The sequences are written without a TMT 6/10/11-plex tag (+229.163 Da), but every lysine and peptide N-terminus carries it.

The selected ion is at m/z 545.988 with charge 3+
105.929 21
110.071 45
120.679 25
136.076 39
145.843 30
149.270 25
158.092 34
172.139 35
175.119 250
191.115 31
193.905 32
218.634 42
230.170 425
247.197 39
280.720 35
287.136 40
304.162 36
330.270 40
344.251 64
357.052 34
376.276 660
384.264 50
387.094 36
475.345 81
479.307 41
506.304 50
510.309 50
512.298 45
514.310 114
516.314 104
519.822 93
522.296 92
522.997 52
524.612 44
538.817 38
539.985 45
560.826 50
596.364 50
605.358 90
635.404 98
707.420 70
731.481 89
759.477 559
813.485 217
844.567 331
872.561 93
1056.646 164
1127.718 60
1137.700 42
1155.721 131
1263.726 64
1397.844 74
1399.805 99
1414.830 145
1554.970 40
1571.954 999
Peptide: KGDIM[Oxidation]TVLER (very high)
Modifications: oxidation on M5
Chemical formula: C65[13C]8H128N16[15N]2O21S
Theoretical neutral mass: 1634.9431 Da
Backbone bonds with an ion: 5 of 9
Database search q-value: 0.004
Protein: Breast cancer anti-estrogen resistance protein 1 (BCAR1, A0A8P0P7Q9)
Species: Canis lupus
Precursor neutral mass: 1634.942 Da
Ions assigned: y1-NH3 at 158.092 | y1 at 175.119 | tag ion at 230.170 | y2-NH3 at 287.136 | y2 at 304.162 | y4 at 516.314 | parent-H2O 3+ at 539.985 | b6 2+ at 560.826 | a3 at 731.481 | b3 at 759.477 | y7-CH4SO at 813.485 | a4 at 844.567 | b4 at 872.561 | b6-CH4SO at 1056.646 | b7-CH4SO at 1155.721 | b9-CH4SO at 1397.844

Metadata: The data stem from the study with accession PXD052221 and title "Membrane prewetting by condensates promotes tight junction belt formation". The origin of the sample is Canis lupus familiaris. Sample conditions: strain: MDCK-II. Digest: trypsin. The mass spectrometer was Orbitrap Fusion Lumos.